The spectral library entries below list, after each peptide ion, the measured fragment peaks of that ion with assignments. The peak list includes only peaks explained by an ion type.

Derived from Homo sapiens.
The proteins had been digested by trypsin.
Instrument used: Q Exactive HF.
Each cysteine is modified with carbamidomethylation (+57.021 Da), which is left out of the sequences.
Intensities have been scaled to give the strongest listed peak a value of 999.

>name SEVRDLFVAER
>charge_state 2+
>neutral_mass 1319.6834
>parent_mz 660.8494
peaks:
(102.056 100) = Imm-E
(112.087 79) = Imm-R-NH3
(120.081 79) = Imm-F
(175.119 577) = y(1)+
(217.083 213) = b(2)+
(552.813 999) = y(9)++
(587.277 100) = b(5)+
(621.333 58) = y(5)+
(652.341 100) = parent-NH3++
(734.416 87) = y(6)+
(847.429 98) = b(7)+
(849.445 130) = y(7)+
(946.493 90) = b(8)+
(988.526 77) = y(8)-NH3+
(1017.534 65) = b(9)+
(1146.572 130) = b(10)+
ID confidence: 0.99